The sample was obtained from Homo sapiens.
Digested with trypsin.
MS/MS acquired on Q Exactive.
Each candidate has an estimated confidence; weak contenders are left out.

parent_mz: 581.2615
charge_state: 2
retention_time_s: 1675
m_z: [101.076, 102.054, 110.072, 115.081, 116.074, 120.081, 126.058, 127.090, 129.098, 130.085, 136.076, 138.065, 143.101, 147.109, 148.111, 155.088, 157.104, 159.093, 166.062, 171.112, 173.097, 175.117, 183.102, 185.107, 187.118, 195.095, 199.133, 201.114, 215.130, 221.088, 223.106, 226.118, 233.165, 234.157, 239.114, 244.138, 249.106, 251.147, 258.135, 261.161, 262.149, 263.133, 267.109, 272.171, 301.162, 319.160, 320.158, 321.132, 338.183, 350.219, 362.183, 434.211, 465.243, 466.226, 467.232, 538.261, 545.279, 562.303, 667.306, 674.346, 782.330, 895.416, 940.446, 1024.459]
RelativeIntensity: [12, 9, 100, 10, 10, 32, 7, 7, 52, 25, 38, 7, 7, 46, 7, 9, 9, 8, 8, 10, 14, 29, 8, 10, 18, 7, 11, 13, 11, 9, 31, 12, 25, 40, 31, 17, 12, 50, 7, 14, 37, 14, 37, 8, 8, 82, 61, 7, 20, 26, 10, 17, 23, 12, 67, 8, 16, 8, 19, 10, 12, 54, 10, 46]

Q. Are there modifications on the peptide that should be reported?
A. No modification to report.

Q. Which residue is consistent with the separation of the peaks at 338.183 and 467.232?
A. The peaks are 129.049 apart, matching glutamate (E) with residue mass 129.043.

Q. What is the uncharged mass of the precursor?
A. 1160.508 Da, which is the difference m/z − 1.00728 multiplied by 2.

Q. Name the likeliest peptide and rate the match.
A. HELDEAEYR - 99%

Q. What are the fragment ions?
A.
102.054: E immonium
110.072: H immonium
136.076: Y immonium
175.117: y1
239.114: a2
267.109: b2
338.183: y2
362.183: b3-H2O
467.232: y3
538.261: y4
667.306: y5
782.330: y6
895.416: y7
1024.459: y8

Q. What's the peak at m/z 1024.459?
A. Peak at m/z 1024.459, assigned y8: the last 8 residues (ELDEAEYR), charge 1+.